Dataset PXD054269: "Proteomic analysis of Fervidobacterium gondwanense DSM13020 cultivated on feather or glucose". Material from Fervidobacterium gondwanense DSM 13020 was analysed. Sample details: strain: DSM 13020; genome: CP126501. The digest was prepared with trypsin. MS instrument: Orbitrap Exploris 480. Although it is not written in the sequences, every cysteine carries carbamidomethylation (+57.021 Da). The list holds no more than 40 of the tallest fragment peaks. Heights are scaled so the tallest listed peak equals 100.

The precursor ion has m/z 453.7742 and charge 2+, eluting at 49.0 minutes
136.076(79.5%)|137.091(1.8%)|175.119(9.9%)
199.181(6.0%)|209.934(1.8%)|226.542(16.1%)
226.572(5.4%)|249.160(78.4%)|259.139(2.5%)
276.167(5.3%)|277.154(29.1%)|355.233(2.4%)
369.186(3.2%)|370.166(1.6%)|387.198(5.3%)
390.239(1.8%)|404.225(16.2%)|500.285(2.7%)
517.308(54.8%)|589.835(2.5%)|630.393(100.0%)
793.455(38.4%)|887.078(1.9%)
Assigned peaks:
136.076	Y immonium
175.119	y1
249.160	a2
276.167	y2
277.154	b2
355.233	internal-ILQ
387.198	y3-17
390.239	b3
404.225	y3
500.285	y4-17
517.308	y4
630.393	y5
793.455	y6
Putative IDs:
  LYILQTR, 99%
Modifications: none; Chemical formula: C42H71N11O11; Calculated monoisotopic mass: 905.5335 Da; Intensity explained: 91%; Bond coverage: 6 of 6; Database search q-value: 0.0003; Taxon: Fervidobacterium gondwanense; Residues the ladder does not order: none